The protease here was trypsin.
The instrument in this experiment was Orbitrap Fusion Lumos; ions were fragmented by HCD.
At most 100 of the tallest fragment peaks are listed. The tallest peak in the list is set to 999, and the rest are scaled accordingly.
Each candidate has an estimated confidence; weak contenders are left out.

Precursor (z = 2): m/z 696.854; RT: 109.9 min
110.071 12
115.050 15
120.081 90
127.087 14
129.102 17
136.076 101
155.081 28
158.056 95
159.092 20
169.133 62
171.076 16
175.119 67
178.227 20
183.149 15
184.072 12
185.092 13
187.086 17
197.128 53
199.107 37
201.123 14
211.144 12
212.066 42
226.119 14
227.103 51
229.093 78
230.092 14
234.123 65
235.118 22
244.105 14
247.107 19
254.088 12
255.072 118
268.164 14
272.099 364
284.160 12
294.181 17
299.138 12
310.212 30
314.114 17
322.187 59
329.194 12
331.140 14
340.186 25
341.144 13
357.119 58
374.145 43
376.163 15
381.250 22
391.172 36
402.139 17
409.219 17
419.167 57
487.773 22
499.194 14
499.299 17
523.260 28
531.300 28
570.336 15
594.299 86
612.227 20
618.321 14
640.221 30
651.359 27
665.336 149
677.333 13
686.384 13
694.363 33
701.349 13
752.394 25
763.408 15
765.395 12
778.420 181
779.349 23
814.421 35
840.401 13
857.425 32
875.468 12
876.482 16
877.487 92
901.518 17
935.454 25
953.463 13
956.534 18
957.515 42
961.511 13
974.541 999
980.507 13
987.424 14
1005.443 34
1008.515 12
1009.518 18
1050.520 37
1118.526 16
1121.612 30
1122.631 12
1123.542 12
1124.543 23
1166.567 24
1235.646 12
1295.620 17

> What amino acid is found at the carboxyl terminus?
R, arginine.

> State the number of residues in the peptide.
12 amino acid residues.

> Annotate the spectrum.
y1+ +R at 175.119, y2+ +F at 322.187, y3+ +S at 409.219, y4+ +N at 523.260, y5+ +A at 594.299, y6+ +A at 665.336, y7+ +L at 778.420, y8+ +V at 877.487, y9+ +P at 974.541, y9++ at 487.773, y10+ +F at 1121.612, y11+ +N at 1235.646, b1+ +(+43.01)-N at 158.056, b2+ +N at 272.099, b3+ +F at 419.167, y9-H2O+ at 956.534, y9-NH3+ at 957.515, b2-H2O+ at 254.088, b2-NH3+ at 255.072, b3-NH3+ at 402.139, b4-NH3+ at 499.194, a2+ at 244.105, a3+ at 391.172, internal-PV-CO at 169.133, internal-PV at 197.128, internal-PVL at 310.212, internal-PVLA at 381.250, F immonium at 120.081

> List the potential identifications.
(+43.01)-NNFPVLAANSFR
ID confidence: 85%
Lower-ranked matches: none found

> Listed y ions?
y1, y2, y3, y4, y5, y6, y7, y8, y9, y10 and y11.

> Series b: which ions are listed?
b1, b2 and b3.

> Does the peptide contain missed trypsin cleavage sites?
None were missed.